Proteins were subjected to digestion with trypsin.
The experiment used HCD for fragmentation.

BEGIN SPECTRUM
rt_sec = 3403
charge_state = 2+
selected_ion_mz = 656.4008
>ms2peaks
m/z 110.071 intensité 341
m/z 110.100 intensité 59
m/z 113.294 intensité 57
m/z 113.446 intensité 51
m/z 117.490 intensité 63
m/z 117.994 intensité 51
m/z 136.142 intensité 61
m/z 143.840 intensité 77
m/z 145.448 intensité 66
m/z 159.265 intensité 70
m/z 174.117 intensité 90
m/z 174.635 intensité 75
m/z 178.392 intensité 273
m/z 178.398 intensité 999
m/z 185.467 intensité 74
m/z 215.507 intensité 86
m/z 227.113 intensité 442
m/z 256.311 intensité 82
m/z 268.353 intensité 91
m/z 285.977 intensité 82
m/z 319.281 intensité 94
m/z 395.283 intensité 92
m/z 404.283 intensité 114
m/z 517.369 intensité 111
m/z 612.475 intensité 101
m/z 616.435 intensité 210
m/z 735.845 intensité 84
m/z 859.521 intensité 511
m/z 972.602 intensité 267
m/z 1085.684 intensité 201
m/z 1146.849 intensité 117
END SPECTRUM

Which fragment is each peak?
imm H (110.071) | y2 (227.113) | b1 (404.283) | b2 (517.369) | b5 (859.521) | b6 (972.602) | b7 (1085.684)

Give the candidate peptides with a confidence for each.
- [TMTpro]-VLEVNLLHA (0.95)

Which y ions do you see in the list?
y2.

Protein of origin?
Clathrin heavy chain (CHC1, P22137), residues 590 to 598.

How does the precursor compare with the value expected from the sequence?
The m/z calculates to 656.4014, so the error is -0.9 ppm.